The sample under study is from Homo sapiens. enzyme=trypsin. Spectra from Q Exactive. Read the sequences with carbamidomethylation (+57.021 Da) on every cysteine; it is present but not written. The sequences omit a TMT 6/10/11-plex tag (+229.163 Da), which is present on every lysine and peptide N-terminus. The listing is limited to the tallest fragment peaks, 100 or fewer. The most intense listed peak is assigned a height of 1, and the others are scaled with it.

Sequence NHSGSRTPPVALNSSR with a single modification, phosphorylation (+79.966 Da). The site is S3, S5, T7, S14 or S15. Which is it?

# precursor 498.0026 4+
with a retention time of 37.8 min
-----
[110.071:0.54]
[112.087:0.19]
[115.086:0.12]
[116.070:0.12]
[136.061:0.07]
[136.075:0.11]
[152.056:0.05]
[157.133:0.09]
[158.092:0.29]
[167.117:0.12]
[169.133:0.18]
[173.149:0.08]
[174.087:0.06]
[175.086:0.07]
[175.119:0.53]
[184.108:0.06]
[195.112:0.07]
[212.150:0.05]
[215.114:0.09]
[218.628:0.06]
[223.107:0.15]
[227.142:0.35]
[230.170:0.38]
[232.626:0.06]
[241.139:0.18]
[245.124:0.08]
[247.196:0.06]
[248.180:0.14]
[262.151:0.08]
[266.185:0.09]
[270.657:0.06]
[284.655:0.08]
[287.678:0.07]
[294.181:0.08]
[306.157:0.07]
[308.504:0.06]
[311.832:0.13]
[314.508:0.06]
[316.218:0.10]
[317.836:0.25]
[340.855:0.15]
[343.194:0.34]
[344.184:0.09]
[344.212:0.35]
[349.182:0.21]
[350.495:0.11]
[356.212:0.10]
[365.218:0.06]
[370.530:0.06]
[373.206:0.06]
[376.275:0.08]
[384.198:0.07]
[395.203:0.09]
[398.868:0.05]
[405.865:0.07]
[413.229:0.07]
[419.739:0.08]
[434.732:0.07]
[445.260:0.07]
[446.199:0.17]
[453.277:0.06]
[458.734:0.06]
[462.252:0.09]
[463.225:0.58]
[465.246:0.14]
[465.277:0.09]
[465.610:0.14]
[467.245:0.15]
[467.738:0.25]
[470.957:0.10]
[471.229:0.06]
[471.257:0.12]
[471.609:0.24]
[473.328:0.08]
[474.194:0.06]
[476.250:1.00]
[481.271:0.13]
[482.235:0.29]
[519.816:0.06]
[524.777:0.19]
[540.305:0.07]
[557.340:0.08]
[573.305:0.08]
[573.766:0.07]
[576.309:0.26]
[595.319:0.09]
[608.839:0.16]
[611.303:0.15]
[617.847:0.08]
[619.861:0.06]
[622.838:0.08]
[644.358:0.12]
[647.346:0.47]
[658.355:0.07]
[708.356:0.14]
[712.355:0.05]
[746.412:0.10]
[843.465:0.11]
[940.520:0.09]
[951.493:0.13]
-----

The peptide is NHSGSRT(ph)PPVALNSSR; the site is T7. It is T7, and not S5, that fits b6++ at 434.732 and b5+ at 712.355. Fits T7, not S3: b3++ at 284.655, b6++ at 434.732 and b5+ at 712.355. Placement on T7 fits y4+ at 463.225, y5+ at 576.309 and y6+ at 647.346; placement on S14 does not.

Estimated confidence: 0.98
Peak labels: 175.119 (y1+), 262.151 (y2+), 349.182 (y3+), 463.225 (y4+), 576.309 (y5+), 647.346 (y6+), 746.412 (y7+), 843.465 (y8+), 940.520 (y9+), 344.212 (b1+), 481.271 (b2+), 241.139 (b2++), 284.655 (b3++), 712.355 (b5+), 434.732 (b6++), 350.495 (b7+++), 573.766 (b8++), 158.092 (y1-NH3+), 245.124 (y2-NH3+), 446.199 (y4-NH3+), 413.229 (y8-H2O++), 462.252 (y9-NH3++), 232.626 (b2-NH3++), 951.493 (b7-H3PO4+), 476.250 (b7-H3PO4++), 524.777 (b8-H3PO4++), 573.305 (b9-H3PO4++), 622.838 (b10-H3PO4++), 658.355 (b11-H3PO4++), 316.218 (a1+), 453.277 (a2+), 540.305 (a3+), 167.117 (int(PP-CO)), 195.112 (int(PP)), 294.181 (int(PPV)), 365.218 (int(PPVA)), 110.071 (H immonium), 112.087 (R-NH3 immonium), 230.170 (whole tag)